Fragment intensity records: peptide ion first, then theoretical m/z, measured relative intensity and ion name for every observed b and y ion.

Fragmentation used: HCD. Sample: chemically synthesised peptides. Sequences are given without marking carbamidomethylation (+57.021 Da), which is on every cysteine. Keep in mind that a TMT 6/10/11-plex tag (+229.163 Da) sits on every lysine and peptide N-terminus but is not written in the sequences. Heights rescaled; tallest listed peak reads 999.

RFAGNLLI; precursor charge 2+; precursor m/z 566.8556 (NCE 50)
132.102;90 <y1> | 245.186;90 <y2> | 331.203;60 <b4 2+> | 386.271;120 <b1> | 388.224;999 <b5 2+> | 444.766;140 <b6 2+> |
501.308;40 <b7 2+> | 661.398;70 <b4> | 747.440;180 <y7> | 775.441;769 <b5> | 888.525;120 <b6>

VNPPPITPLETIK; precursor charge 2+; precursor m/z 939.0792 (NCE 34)
329.239;400 <b1> | 376.276;240 <y1> | 443.282;999 <b2> | 489.360;70 <y2> | 515.821;10 <y7 2+> | 540.334;240 <b3> |
590.407;150 <y3> | 620.889;40 <y9 2+> | 637.387;20 <b4> | 669.416;340 <y10 2+> | 717.942;509 <y11 2+> | 719.450;60 <y4> |
734.440;10 <b5> | 774.964;30 <y12 2+> | 847.524;70 <b6> | 929.587;340 <y6> | 948.572;120 <b7> | 1030.635;110 <y7> |
1143.719;20 <y8> | 1240.771;130 <y9> | 1287.751;20 <b10> | 1337.824;220 <y10> | 1434.877;250 <y11> | 1501.883;20 <b12> |
1548.920;40 <y12>

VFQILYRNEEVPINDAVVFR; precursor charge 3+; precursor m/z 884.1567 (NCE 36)
175.119;353 <y1> | 322.187;59 <y2> | 329.239;294 <b1> | 421.256;59 <y3> | 476.307;118 <b2> | 515.788;59 <y9 2+> |
575.353;118 <b7 2+> | 591.361;823 <y5> | 604.366;235 <b3> | 696.896;118 <b9 2+> | 706.388;59 <y6> | 717.450;235 <b4> |
761.417;470 <b10 2+> | 810.951;529 <b11 2+> | 820.431;176 <y7> | 830.534;235 <b5> | 916.019;59 <b13 2+> | 933.515;59 <y8> |
993.597;118 <b6> | 1030.568;999 <y9> | 1066.073;176 <b16 2+> | 1088.081;59 <y18 2+> | 1115.607;118 <b17 2+> | 1129.636;176 <y10> |
1161.616;235 <y19 2+> | 1238.676;118 <b19 2+> | 1258.679;118 <y11> | 1501.765;59 <y13> | 1521.826;59 <b10> | 1620.895;59 <b11>

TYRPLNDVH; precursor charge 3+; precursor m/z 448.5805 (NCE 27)
156.077;270 <y1> | 255.145;180 <y2> | 325.695;40 <b3 2+> | 487.785;10 <b6 2+> | 545.298;999 <b7 2+> | 594.832;250 <b8 2+> |
694.352;10 <y6>

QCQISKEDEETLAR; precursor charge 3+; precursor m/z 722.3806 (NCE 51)
175.119;999 <y1> | 246.156;140 <y2> | 358.229;549 <b1> | 359.240;160 <y3> | 417.204;10 <y7 2+> | 460.288;180 <y4> |
518.259;360 <b2> | 589.330;100 <y5> | 602.350;50 <b6 2+> | 646.318;360 <b3> | 666.871;10 <b7 2+> | 718.373;220 <y6> |
724.384;50 <b8 2+> | 759.402;100 <b4> | 760.412;60 <y11 2+> | 833.400;60 <y7> | 846.434;60 <b5> | 962.443;20 <y8>

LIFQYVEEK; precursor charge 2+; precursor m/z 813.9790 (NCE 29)
343.254;849 <b1> | 376.276;480 <y1> | 456.338;999 <b2> | 505.318;400 <y2> | 603.407;450 <b3> | 634.361;410 <y3> |
731.465;490 <b4> | 733.429;400 <y4> | 894.529;340 <b5> | 896.493;529 <y5> | 993.597;280 <b6> | 1024.551;330 <y6> |
1122.640;250 <b7> | 1171.620;739 <y7> | 1251.682;270 <b8> | 1284.704;539 <y8>

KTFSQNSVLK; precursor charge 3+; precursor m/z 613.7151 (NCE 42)
294.218;120 <b1 2+> | 294.718;20 <y3 2+> | 344.742;190 <b2 2+> | 376.276;999 <y1> | 418.276;270 <b3 2+> | 461.792;270 <b4 2+> |
489.360;979 <y2> | 525.821;430 <b5 2+> | 582.843;719 <b6 2+> | 587.428;210 <b1> | 588.428;350 <y3> | 626.359;579 <b7 2+> |
626.859;290 <y9 2+> | 675.460;320 <y4> | 675.893;130 <b8 2+> | 688.476;90 <b2> | 732.435;60 <b9 2+> | 789.503;220 <y5> |
835.544;70 <b3> | 917.562;40 <y6> | 922.576;80 <b4> | 1004.594;90 <y7> | 1050.635;70 <b5> | 1151.662;30 <y8> |
1164.678;60 <b6> | 1251.710;40 <b7> | 1252.710;100 <y9>

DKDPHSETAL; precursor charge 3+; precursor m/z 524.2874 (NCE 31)
132.102;30 <y1> | 203.139;30 <y2> | 304.187;10 <y3> | 409.245;999 <b3 2+> | 457.771;20 <b4 2+> | 526.300;110 <b5 2+> |
569.816;30 <b6 2+> | 634.338;70 <b7 2+> | 684.862;40 <b8 2+> | 720.380;40 <b9 2+> | 754.373;80 <y7> | 817.482;30 <b3>

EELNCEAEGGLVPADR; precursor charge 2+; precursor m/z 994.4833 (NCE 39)
175.119;999 <y1> | 290.146;60 <y2> | 359.213;619 <b1> | 361.183;30 <y3> | 458.236;579 <y4> | 488.255;839 <b2> |
557.304;90 <y5> | 601.339;300 <b3> | 670.388;70 <y6> | 715.382;380 <b4> | 727.410;60 <y7> | 784.431;410 <y8> |
875.413;190 <b5> | 913.474;90 <y9> | 984.511;190 <y10> | 1004.456;300 <b6> | 1075.493;150 <b7> | 1113.553;60 <y11> |
1204.535;100 <b8> | 1261.557;110 <b9> | 1273.584;70 <y12> | 1318.578;220 <b10> | 1387.627;70 <y13> | 1431.662;40 <b11> |
1500.711;70 <y14> | 1530.731;10 <b12> | 1629.754;40 <y15> | 1813.848;40 <b15>

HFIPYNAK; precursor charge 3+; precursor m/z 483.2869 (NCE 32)
184.118;10 <b1 2+> | 257.652;100 <b2 2+> | 314.194;120 <b3 2+> | 362.713;70 <y4 2+> | 367.229;430 <b1> | 376.276;310 <y1> |
411.240;300 <y5 2+> | 447.313;390 <y2> | 514.298;979 <b2> | 561.356;839 <y3> | 627.382;999 <b3> | 724.419;340 <y4> |
821.472;290 <y5> | 887.498;30 <b5>

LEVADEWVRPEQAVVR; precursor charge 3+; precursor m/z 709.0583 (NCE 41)
175.119;999 <y1> | 187.132;30 <y3 2+> | 274.187;80 <y2> | 343.254;689 <b1> | 373.256;30 <y3> | 399.727;30 <y7 2+> |
472.297;509 <b2> | 477.778;40 <y8 2+> | 527.312;40 <y9 2+> | 571.365;260 <b3> | 572.352;250 <y5> | 620.352;200 <y10 2+> |
642.402;200 <b4> | 664.364;150 <b9 2+> | 684.873;390 <y11 2+> | 701.394;100 <y6> | 742.386;30 <y12 2+> | 757.429;659 <b5> |
777.412;170 <b11 2+> | 777.905;110 <y13 2+> | 798.447;769 <y7> | 827.439;190 <y14 2+> | 841.441;190 <b12 2+> | 876.960;140 <b13 2+> |
886.472;440 <b6> | 891.960;100 <y15 2+> | 926.494;90 <b14 2+> | 976.028;70 <b15 2+> | 1072.551;110 <b7> | 1171.620;40 <b8>

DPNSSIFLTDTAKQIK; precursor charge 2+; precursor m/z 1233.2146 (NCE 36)
345.197;999 <b1> | 376.276;440 <y1> | 442.250;40 <b2> | 489.360;160 <y2> | 556.293;110 <b3> | 617.418;150 <y3> |
643.325;110 <b4> | 730.357;340 <b5> | 738.464;50 <y9 2+> | 811.998;80 <y10 2+> | 843.441;240 <b6> | 925.009;80 <b13 2+> |
974.676;150 <y4> | 989.038;90 <b14 2+> | 990.509;200 <b7> | 1045.580;60 <b15 2+> | 1061.120;290 <y15 2+> | 1103.593;80 <b8> |
1146.761;310 <y6> | 1261.788;80 <y7> | 1319.668;150 <b10> | 1362.836;130 <y8> | 1475.920;60 <y9> | 1491.753;40 <b12> |
1622.988;90 <y10> | 1736.072;50 <y11>

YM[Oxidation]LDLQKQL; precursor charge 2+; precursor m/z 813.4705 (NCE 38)
393.234;999 <b1> | 540.269;188 <b2> | 617.418;579 <y3> | 653.353;72 <b3> | 683.894;217 <b7 2+> | 745.477;449 <y4> |
747.923;130 <b8 2+> | 768.380;362 <b4> | 858.561;927 <y5> | 881.464;101 <b5> | 973.588;376 <y6> | 1009.523;72 <b6> |
1086.672;275 <y7> | 1233.707;58 <y8>